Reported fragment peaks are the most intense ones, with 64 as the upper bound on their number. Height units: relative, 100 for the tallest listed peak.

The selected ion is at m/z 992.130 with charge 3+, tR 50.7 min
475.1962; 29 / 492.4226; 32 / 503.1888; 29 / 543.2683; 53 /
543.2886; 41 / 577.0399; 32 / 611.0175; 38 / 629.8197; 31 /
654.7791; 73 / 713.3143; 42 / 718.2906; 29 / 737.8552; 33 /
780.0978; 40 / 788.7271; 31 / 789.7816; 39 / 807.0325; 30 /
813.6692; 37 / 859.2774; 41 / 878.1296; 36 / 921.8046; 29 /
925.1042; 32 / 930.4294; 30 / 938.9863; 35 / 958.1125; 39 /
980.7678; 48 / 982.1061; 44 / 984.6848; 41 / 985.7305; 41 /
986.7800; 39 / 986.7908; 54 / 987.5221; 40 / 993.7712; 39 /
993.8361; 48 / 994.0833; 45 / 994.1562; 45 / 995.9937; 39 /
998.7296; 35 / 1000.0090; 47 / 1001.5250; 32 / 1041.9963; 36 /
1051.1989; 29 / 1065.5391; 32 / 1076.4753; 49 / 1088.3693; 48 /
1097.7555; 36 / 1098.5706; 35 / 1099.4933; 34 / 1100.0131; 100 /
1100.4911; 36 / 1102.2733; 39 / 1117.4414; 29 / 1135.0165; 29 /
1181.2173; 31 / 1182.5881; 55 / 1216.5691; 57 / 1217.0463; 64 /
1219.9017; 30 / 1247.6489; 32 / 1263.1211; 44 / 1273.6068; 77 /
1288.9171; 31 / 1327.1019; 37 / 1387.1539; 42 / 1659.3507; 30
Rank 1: NSDILYADSWMSYGIPKDEEEERVK (0.90)
Modifications: none | Explained intensity: 12% | Backbone bonds with an ion: 6 of 24 | Protein's organism: Candidatus Lokiarchaeum | Precursor neutral mass: 2973.368 Da | Order taken from the database: N1-S2, D3-L5, S9-I15, P16-K25
Labelled peaks: 1216.57 = y20²⁺, 543.27 = b5, 1387.15 = y23²⁺, 1042.00 = y17²⁺, 1099.49 = y18²⁺, 925.10 = y23³⁺, 629.82 = y10²⁺, 1135.02 = y19²⁺

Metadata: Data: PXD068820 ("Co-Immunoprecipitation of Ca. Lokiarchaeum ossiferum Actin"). Material from Candidatus Lokiarchaeum ossiferum was analysed. Protease: trypsin. Analysis was carried out on timsTOF HT.